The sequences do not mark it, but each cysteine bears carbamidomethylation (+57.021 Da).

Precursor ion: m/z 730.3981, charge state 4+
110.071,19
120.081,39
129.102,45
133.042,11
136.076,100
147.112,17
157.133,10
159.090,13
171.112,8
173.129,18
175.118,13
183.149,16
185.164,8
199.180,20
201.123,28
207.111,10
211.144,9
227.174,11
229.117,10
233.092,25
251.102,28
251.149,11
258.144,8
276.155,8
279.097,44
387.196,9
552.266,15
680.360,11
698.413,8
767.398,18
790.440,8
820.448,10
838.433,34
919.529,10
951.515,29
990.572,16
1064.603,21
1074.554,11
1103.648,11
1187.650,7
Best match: YDISIQQLHLVALSCLLLASKFEEK (90%)
Modified residues: only the fixed ones | Formula: C133H216N32O39S | Calculated monoisotopic mass: 2917.5623 Da | Mass error: +0.3 ppm | Residues whose order the peaks leave open: Y1-D2, I3-L16, F22-E23
Marked peaks: {"136.08": "immonium Y", "129.10": "y1-18", "279.10": "b2", "120.08": "immonium F", "838.43": "y7", "951.52": "y8", "251.10": "a2", "201.12": "internal-IS", "1064.60": "y9", "199.18": "internal-LL-28", "110.07": "immonium H", "767.40": "y6", "173.13": "internal-IS-28", "147.11": "y1", "552.27": "y4", "680.36": "y5", "251.15": "internal-LH", "133.04": "immonium C(cam)", "227.17": "internal-LL", "229.12": "internal-DI", "276.16": "y2", "171.11": "internal-VA", "258.14": "y2-18"}

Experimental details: The sample: run type: standard. Note that fragmentation was by HCD. No biological sample was used; the peptides were synthesised.